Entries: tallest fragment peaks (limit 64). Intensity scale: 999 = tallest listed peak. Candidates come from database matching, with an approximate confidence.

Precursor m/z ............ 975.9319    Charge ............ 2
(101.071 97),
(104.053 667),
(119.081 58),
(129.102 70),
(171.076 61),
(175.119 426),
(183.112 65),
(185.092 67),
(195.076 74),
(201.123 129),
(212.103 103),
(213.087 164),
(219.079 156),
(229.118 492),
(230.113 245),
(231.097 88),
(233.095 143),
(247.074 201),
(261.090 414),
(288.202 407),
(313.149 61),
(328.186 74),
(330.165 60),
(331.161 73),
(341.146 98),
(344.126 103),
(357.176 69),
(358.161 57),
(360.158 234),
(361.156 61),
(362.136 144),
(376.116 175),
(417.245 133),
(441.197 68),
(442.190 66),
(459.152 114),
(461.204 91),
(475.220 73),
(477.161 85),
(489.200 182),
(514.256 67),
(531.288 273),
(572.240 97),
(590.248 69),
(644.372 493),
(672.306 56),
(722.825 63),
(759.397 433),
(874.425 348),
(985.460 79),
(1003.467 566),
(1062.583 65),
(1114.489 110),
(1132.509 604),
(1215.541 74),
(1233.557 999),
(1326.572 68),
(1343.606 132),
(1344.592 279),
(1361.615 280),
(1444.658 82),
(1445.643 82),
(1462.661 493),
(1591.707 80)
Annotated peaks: y1+ +R (175.119), y2+ +I (288.202), y3+ +E (417.245), y4+ +N (531.288), y5+ +L (644.372), y6+ +D (759.397), y7+ +D (874.425), y8+ +E (1003.467), y9+ +E (1132.509), y10+ +T (1233.557), y11+ +Q (1361.615), y12+ +T (1462.661), y13+ +E (1591.707), b2+ +LD (229.118), b3+ +M (360.158), b4+ +E (489.200), b5+ +T (590.248), y4-NH3+ (514.256), y8-H2O+ (985.460), y9-H2O+ (1114.489), y10-H2O+ (1215.541), y11-H2O+ (1343.606), y11-NH3+ (1344.592), y11-H2O++ (672.306), y12-H2O+ (1444.658), y12-NH3+ (1445.643), y12-H2O++ (722.825), b5-H2O+ (572.240), a2+ (201.123), a4+ (461.204), internal-TQ-H2O (212.103), internal-ET-H2O (213.087), internal-DM-CO (219.079), internal-TQ (230.113), internal-ET (231.097), internal-ME-CO (233.095), internal-DM (247.074), internal-ME (261.090), internal-TQT-H2O (313.149), internal-TQT (331.161), internal-MET-H2O (344.126), internal-LNE (357.176), internal-MET (362.136), internal-DME (376.116), internal-DMET (477.161), Q immonium (101.071), M immonium (104.053)
Proposed peptides:
1. LDMETQTEEDDLNEIR, probability 99%
Modifications: none | Elemental formula: C78H127N21O35S | Calculated monoisotopic mass: 1949.8524 Da | Cleavages seen: 14 of 15 | Species: Drosophila melanogaster | Observed mass: 1949.849 Da

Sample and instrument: In terms of species, the sample is from Drosophila melanogaster. Digestion: trypsin. Precursors were fragmented using HCD; instrument: Q Exactive.